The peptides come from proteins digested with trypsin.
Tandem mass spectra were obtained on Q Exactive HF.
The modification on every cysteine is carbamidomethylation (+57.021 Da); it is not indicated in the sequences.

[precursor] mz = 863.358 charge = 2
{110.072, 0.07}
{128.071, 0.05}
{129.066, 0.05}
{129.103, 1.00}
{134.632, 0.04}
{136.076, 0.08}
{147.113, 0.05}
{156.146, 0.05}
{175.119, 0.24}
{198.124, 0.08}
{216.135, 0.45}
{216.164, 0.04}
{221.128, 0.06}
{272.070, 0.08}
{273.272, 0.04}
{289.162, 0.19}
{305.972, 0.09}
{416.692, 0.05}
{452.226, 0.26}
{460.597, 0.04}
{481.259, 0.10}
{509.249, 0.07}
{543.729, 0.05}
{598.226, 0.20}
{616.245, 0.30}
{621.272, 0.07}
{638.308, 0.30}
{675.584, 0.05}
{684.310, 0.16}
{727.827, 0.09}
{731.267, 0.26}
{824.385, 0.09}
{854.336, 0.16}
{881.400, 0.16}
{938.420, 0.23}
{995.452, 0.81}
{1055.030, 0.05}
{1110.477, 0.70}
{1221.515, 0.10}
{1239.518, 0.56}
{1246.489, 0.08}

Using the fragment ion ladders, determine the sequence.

Precursor m/z 863.358, charge 2+, neutral mass 1724.701 Da.

Starting from water plus a proton (19.018), the y series reads from the C-terminus:
y1 175.119: +156.101 = R
y2 289.162: +114.043 = N
y3 452.226: +163.064 = Y
y4 638.308: +186.082 = W
y5 824.385: +186.077 = W
y6 881.400: +57.015 = G
y7 938.420: +57.020 = G
y8 995.452: +57.032 = G
y9 1110.477: +115.025 = D
y10 1239.518: +129.041 = E
How far from the last y ion to MH+? 486.19 = residues not identified by this step

With a proton (1.007) as the starting point, the b ladder from the N-terminus reads:
b? 272.070: +271.063 = residues not identified by this step
b? 616.245: +344.175 = residues not identified by this step
b? 731.267: +115.022 = D

Between the cleavages of b 272.070 and y 1239.518, by the precursor mass: 215.13 = maybe K + S; order not shown

The steps fix [gap 271.063][gap 215.13]EDGGGWWYNR, where a mass stands for residues that they leave open.

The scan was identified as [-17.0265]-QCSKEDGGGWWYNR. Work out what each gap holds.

- [-17.0265]-QC[+57.0215]: calculated 271.063, observed 271.063
- SK: calculated 215.127, observed 215.13
Calculated mass 1724.700 Da; observed 1724.701 Da.

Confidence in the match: very high, 99%
Fragment matches: y1 at 175.12, y2 at 289.16, y3 at 452.23, y4 at 638.31, y5 at 824.39, y6 at 881.40, y7 at 938.42, y8 at 995.45, y9 at 1110.48, y10 at 1239.52, y11^2 at 684.31, y12^2 at 727.83, b2 at 272.07, b5 at 616.25, b6 at 731.27, y10-H2O at 1221.52, b5-H2O at 598.23, int SK-H2O at 198.12, int SK at 216.14, Imm-Y at 136.08